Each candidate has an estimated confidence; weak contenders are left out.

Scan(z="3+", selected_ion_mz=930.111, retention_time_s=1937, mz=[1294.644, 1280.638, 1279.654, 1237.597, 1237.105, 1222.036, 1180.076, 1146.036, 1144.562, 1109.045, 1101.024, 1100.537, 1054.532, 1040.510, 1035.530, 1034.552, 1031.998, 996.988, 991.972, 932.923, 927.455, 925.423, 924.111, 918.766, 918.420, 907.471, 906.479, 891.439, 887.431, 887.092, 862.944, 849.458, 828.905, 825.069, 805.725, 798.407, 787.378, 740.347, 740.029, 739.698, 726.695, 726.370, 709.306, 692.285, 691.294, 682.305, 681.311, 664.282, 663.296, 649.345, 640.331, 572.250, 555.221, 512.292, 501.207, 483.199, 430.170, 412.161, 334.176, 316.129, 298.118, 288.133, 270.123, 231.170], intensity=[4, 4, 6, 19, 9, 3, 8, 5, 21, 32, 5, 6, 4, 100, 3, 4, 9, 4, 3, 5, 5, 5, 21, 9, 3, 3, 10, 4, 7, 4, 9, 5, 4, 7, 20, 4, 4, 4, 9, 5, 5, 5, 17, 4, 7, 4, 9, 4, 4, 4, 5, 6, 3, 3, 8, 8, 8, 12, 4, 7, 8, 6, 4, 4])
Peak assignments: a2 at 288.133; b2-H2O at 298.118; b2 at 316.129; b3-H2O at 412.161; b3 at 430.170; b4-H2O at 483.199; b4 at 501.207; b5-NH3 at 555.221; b5 at 572.250; a6 at 681.311; b6-H2O at 691.294; b6-NH3 at 692.285; b6 at 709.306; y14^2 at 798.407; y22^3 at 825.069; y8 at 849.458; y15^2 at 862.944; y23^3 at 887.092; y23^3 iso1 at 887.431; y9 at 906.479; precursor-H2O^3 at 924.111; y16^2 at 927.455; b15-H2O^2 at 932.923; y17^2 at 991.972; y18-NH3^2 at 1031.998; y10 at 1034.552; y18^2 at 1040.510; y19-NH3^2 at 1100.537; y19^2 at 1109.045; y20^2 at 1144.562; y21^2 at 1180.076; y22^2 at 1237.105; y22^2 iso1 at 1237.597
First choice: EWNAAHPEEEREYIQGPGAAYKRS
Match probability: 99%
Close rivals: none
PTMs: none | Molecular formula: C122H178N36O40 | Explained intensity: 72% | Backbone bonds with an ion: 13 of 23 | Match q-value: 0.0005 | Residues whose order the peaks leave open: R11-I14, P17-S24

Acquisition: Sampled organism(s): Hermetia illucens. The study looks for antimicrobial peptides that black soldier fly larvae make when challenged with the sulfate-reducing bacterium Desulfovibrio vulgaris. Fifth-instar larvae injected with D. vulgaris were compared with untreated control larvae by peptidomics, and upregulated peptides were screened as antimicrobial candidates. Recorded for this sample: material: whole larvae; time: fifth-instar larvae, 24 h after challenge; treatment: untreated control; extract: 8 M urea lysate, ultrafiltration filtrate (peptides). The peptides went into the measurement without being digested by a protease. Acquisition details: instrument Q Exactive HF-X, fragmentation HCD.